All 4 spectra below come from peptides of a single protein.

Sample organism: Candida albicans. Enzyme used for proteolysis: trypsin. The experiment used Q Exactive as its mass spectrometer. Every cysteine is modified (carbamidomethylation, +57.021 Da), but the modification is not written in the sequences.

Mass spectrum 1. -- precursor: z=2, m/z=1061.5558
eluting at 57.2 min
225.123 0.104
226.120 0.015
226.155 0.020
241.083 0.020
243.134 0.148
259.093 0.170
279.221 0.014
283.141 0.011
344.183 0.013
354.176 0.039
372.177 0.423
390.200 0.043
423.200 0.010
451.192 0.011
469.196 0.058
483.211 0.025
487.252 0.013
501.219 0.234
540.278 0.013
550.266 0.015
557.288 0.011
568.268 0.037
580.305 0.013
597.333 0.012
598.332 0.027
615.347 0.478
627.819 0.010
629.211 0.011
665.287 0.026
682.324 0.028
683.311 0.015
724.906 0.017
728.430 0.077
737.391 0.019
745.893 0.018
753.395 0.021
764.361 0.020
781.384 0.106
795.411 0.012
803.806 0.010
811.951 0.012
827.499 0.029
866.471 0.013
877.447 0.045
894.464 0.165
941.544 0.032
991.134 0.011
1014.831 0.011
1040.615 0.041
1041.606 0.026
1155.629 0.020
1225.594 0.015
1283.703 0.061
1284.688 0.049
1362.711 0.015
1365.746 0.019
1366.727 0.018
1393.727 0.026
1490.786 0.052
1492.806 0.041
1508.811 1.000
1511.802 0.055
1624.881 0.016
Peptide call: (+42.01)-SIEEIPQGADVNVIPKNEK (99%)
Annotation: {"1508.81": "y14", "615.35": "y5", "372.18": "b3", "501.22": "b4", "259.09": "EE internal", "243.13": "b2", "225.12": "b2-H2O", "728.43": "y6", "1283.70": "y12", "1490.79": "y14-H2O", "390.20": "y3", "1040.62": "y9", "354.18": "PQGA internal", "941.54": "y8", "827.50": "y7", "483.21": "b4-H2O", "241.08": "EE-H2O internal", "226.16": "PK internal", "1155.63": "y10", "226.12": "PQ internal", "344.18": "a3", "597.33": "y5-H2O", "283.14": "PQG internal"}

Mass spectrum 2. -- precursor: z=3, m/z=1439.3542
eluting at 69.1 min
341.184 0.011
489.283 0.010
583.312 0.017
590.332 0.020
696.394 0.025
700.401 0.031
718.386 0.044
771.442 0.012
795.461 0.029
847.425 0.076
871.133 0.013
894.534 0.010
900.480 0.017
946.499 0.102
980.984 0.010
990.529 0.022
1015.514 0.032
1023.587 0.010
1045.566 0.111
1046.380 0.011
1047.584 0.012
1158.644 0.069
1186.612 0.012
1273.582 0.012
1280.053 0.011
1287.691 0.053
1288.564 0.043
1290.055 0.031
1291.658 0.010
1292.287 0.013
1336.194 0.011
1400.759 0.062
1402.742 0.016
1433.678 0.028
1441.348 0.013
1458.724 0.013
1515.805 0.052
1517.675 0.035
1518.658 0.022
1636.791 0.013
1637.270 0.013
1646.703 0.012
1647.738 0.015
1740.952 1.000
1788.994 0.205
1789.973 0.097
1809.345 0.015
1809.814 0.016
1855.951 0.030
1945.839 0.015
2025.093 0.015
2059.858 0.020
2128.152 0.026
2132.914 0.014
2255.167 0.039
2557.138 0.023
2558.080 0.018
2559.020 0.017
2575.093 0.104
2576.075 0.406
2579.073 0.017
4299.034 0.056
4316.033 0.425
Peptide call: ASLGDKKAEDEEEDEGEIDETGLDPKDIEIVVEQTQVSR (99%)
Annotation: {"1740.95": "y15", "4316.03": "precursor", "2576.08": "b24", "1045.57": "y9", "946.50": "y8", "847.43": "y7", "1158.64": "y10", "1400.76": "y12", "1287.69": "y11", "1515.81": "y13", "718.39": "y6", "1288.56": "b24 2+", "1517.68": "b14", "1015.51": "b10", "700.40": "b7", "1855.95": "y16", "1433.68": "precursor-NH3 3+", "696.39": "PKDIEI internal", "590.33": "y5", "2558.08": "b24-H2O", "583.31": "PKDIE internal", "900.48": "b9", "1945.84": "b18", "1646.70": "b15", "1273.58": "b12", "771.44": "b8", "341.18": "DPK internal", "1280.05": "b24-NH3 2+", "489.28": "y4"}

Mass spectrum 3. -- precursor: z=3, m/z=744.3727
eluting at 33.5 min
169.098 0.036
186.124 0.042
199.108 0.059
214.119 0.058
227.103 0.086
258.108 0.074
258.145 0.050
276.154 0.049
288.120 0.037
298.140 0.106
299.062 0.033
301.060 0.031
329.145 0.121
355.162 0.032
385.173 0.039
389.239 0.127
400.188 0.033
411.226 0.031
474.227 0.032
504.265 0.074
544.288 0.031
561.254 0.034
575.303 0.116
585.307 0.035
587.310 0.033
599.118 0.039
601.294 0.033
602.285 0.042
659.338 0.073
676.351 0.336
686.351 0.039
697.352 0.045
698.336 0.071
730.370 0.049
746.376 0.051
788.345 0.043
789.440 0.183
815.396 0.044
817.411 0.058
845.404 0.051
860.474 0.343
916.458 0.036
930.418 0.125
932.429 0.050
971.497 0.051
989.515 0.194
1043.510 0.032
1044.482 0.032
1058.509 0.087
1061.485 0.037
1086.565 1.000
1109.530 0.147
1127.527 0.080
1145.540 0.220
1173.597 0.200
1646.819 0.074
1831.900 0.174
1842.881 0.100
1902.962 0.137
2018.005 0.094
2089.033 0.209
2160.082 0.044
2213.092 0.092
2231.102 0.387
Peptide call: AAADAGKTEDKSPEAITADLEK (99%)
Annotation: {"1086.57": "y10", "2231.10": "precursor", "860.47": "y8", "676.35": "y6", "1145.54": "b12", "2089.03": "y20", "1173.60": "y11", "989.52": "y9", "789.44": "y7", "1831.90": "y17", "1902.96": "y18", "389.24": "y3", "930.42": "b10", "329.15": "b4", "575.30": "y5", "298.14": "PEA internal", "1842.88": "b19", "2018.01": "y19", "1058.51": "b11", "227.10": "PE internal", "1127.53": "b12-H2O", "504.27": "y4", "258.11": "AAD internal", "1646.82": "y15", "659.34": "y6-NH3", "199.11": "PE-CO internal", "214.12": "b3", "971.50": "y9-H2O", "258.15": "y2-H2O", "276.15": "y2", "2160.08": "y21", "815.40": "b9", "186.12": "a3", "385.17": "SPEA internal", "686.35": "b8", "288.12": "TAD internal", "916.46": "y17 2+", "585.31": "b7", "400.19": "b5", "587.31": "y11 2+", "411.23": "PEAI internal"}

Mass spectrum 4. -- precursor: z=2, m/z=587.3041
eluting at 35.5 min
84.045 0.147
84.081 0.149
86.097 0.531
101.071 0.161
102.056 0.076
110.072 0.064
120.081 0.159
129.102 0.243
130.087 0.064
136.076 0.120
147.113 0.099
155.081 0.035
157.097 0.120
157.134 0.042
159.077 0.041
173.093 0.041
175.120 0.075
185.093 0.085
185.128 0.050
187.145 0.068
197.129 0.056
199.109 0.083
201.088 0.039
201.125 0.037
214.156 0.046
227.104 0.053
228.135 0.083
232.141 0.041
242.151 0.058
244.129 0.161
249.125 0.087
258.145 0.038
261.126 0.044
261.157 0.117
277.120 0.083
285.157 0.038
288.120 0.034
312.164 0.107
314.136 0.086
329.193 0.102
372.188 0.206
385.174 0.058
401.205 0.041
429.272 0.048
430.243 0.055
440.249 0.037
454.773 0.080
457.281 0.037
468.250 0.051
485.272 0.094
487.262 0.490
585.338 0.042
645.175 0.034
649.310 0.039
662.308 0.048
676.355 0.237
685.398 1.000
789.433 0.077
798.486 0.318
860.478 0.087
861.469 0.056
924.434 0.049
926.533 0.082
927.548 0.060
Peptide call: SPEAITADLEK (99%)
Annotation: {"86.10": "immonium L/I", "129.10": "y1-H2O", "676.36": "y6", "84.08": "immonium K-NH3", "84.05": "immonium E-H2O", "157.10": "a2", "147.11": "y1", "860.48": "y8", "314.14": "b3", "185.09": "b2", "789.43": "y7", "102.06": "immonium E", "130.09": "y1-NH3", "385.17": "b4", "401.21": "ITAD internal", "258.15": "y2-H2O", "288.12": "TAD internal"}

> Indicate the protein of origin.
Nascent polypeptide-associated complex subunit alpha (EGD2, Q5ANP2).

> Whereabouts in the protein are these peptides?
SIEEIPQGADVNVIPKNEK (2-20), AAADAGKTEDKSPEAITADLEK (96-117), SPEAITADLEK (107-117), ASLGDKKAEDEEEDEGEIDETGLDPKDIEIVVEQTQVSR (118-156).

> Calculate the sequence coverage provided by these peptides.
A total of 80 of 178 residues (45%).